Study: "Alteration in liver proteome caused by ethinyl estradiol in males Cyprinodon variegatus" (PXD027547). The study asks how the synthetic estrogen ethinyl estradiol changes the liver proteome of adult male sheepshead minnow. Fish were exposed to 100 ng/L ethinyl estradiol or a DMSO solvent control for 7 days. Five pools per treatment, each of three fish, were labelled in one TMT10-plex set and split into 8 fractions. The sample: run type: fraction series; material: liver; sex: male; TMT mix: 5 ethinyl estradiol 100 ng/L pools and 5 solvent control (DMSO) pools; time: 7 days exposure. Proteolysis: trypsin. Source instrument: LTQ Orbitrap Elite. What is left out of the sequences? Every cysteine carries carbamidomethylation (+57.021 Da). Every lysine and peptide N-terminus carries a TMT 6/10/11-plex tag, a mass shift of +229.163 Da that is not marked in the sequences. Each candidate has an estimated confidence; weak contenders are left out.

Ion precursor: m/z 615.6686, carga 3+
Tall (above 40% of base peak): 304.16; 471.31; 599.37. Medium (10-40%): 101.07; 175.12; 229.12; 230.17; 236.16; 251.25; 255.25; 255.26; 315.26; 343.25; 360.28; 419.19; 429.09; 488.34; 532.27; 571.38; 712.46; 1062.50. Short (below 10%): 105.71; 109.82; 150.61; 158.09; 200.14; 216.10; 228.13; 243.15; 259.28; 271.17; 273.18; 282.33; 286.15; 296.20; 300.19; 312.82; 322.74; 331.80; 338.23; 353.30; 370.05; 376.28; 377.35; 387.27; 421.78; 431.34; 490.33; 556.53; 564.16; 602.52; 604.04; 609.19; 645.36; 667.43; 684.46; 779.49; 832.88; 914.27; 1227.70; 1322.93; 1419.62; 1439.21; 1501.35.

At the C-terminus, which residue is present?
Arginine (R)

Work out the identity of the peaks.
- 175.12: y1+
- 304.16: y2+
- 419.19: y3+
- 532.27: y4+
- 645.36: y5+
- 1062.50: y9+
- 343.25: b1+
- 471.31: b2+
- 599.37: b3+
- 712.46: b4+
- 158.09: y1-NH3+
- 286.15: y2-H2O+
- 315.26: a1+
- 571.38: a3+
- 684.46: a4+
- 200.14: int. NI-CO
- 216.10: int. TN
- 228.13: int. NI
- 229.12: int. ID
- 101.07: imm(Q)
- 230.17: cleaved tag

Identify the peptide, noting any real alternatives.
IQQLASDTNIIDER
Probability: 99%